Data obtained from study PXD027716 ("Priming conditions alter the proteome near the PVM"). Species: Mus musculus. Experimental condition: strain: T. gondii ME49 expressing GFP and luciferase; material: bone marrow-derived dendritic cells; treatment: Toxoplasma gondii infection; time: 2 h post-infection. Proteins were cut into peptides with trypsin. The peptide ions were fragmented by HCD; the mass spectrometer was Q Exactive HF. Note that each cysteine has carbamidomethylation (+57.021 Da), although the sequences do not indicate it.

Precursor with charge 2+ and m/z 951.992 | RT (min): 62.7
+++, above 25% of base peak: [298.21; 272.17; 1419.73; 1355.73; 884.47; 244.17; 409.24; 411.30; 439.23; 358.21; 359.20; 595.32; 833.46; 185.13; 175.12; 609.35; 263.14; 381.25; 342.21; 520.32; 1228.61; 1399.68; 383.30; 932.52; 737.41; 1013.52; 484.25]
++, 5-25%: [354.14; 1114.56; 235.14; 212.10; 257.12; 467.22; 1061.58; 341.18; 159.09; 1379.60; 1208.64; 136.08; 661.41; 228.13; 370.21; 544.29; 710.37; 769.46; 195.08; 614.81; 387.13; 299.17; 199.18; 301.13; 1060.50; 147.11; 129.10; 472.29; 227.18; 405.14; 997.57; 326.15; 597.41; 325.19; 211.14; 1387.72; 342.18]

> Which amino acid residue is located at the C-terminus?
R (arginine).

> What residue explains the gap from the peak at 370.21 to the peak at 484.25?
A difference of 114.04 is observed; it matches asparagine (N), residue mass 114.04.

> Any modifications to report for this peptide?
Yes. To be listed: oxidation on M15.

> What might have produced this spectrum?
AAGGLNPNFEVGDIM[Oxidation]LIR
Confidence: 99%
Competing matches: -

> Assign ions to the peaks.
y1+ 175.12
b4+ 257.12
a5+ 342.21
b5+ 370.21
b6-NH3+ 467.22
b6+ 484.25
y5-CH4SO+ 597.41
y5+ 661.41
y12++ 710.37
y7-CH4SO+ 769.46
y7+ 833.46
y8+ 932.52
y9-CH4SO+ 997.57
y10+ 1208.64
y12-CH4SO+ 1355.73
y12+ 1419.73